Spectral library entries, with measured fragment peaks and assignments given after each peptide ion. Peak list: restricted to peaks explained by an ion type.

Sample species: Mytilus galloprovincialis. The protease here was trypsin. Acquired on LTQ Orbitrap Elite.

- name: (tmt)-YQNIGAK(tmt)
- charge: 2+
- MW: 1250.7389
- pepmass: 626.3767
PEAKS
101.070 / 22 = imm. Q
136.076 / 32 = imm. Y
230.170 / 1000 = tag ion
365.238 / 144 = a1
376.275 / 269 = y1
393.233 / 301 = b1
447.313 / 91 = y2
493.298 / 66 = a2
504.334 / 408 = y3
521.291 / 256 = b2
607.340 / 171 = a3
617.419 / 123 = y4
635.334 / 491 = b3
720.424 / 162 = a4
731.460 / 249 = y5
748.419 / 125 = b4
805.443 / 149 = b5
842.492 / 97 = y6-NH3
848.481 / 48 = a6
859.522 / 170 = y6
876.479 / 78 = b6
1251.746 / 171 = precursor
Match probability: 0.99

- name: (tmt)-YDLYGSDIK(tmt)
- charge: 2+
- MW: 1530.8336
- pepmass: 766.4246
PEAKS
136.076 / 35 = imm. Y
230.171 / 1000 = tag ion
365.240 / 88 = a1
376.276 / 263 = y1
393.235 / 68 = b1
489.360 / 189 = y2
508.261 / 541 = b2
593.350 / 38 = a3
621.346 / 94 = b3
691.423 / 46 = y4
748.441 / 139 = y5
784.407 / 90 = b4
911.505 / 59 = y6
928.467 / 53 = b6
1024.593 / 83 = y7
1043.488 / 311 = b7
Match probability: 0.99

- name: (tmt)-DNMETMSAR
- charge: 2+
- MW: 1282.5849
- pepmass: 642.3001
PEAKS
102.055 / 132 = imm. E
104.053 / 204 = imm. M
112.087 / 75 = imm. R-NH3
158.092 / 309 = y1-NH3
175.119 / 804 = y1
230.170 / 359 = tag ion
246.157 / 123 = y2
316.162 / 248 = y3-NH3
333.190 / 83 = y3
345.197 / 279 = b1
447.201 / 58 = y4-NH3
459.240 / 354 = b2
464.230 / 127 = y4
562.285 / 220 = a3
565.276 / 316 = y5
590.281 / 404 = b3
691.329 / 282 = a4
694.324 / 140 = y6
719.324 / 949 = b4
792.376 / 219 = a5
802.358 / 435 = b5-H2O
820.371 / 721 = b5
825.361 / 198 = y7
922.378 / 147 = y8-NH3
923.417 / 81 = a6
933.397 / 144 = b6-H2O
939.403 / 1000 = y8
951.419 / 146 = b6
1020.428 / 106 = b7-H2O
Match probability: 0.99

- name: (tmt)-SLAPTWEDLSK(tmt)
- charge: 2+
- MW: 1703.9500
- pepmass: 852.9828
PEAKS
230.170 / 935 = tag ion
289.208 / 166 = a1
317.202 / 773 = b1
376.275 / 240 = y1
402.291 / 396 = a2
412.277 / 52 = b2-H2O
430.286 / 761 = b2
463.307 / 310 = y2
473.328 / 282 = a3
501.323 / 835 = b3
576.392 / 409 = y3
629.258 / 134 = internal-PTWED
691.418 / 189 = y4
699.423 / 156 = b5
820.462 / 290 = y5
857.508 / 84 = a6
885.501 / 74 = b6
1006.544 / 316 = y6
1014.544 / 124 = b7
1107.586 / 95 = y7
1129.570 / 419 = b8
1186.621 / 131 = y8-H2O
1204.640 / 1000 = y8
1275.672 / 269 = y9
1388.753 / 107 = y10
Match probability: 0.99

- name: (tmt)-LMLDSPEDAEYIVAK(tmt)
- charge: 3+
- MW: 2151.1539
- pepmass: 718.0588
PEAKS
136.076 / 415 = imm. Y
230.170 / 259 = tag ion
342.130 / 286 = internal-PED
376.277 / 223 = y1
447.314 / 484 = y2
546.383 / 372 = y3
587.378 / 159 = b3
659.469 / 209 = y4
702.407 / 273 = b4
789.434 / 1000 = b5
1130.567 / 267 = b8
1330.638 / 290 = b10
1331.630 / 419 = b10 iso1
Match probability: 0.99

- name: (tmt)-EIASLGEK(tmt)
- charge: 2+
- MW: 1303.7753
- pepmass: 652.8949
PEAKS
230.170 / 1000 = tag ion
331.218 / 265 = a1
359.212 / 630 = b1
376.275 / 378 = y1
444.302 / 127 = a2
472.295 / 261 = b2
505.312 / 31 = y2
515.333 / 39 = a3
543.333 / 299 = b3
562.339 / 391 = y3
630.366 / 364 = b4
675.423 / 206 = y4
743.448 / 145 = b5
762.455 / 268 = y5
929.511 / 90 = b7
Match probability: 0.99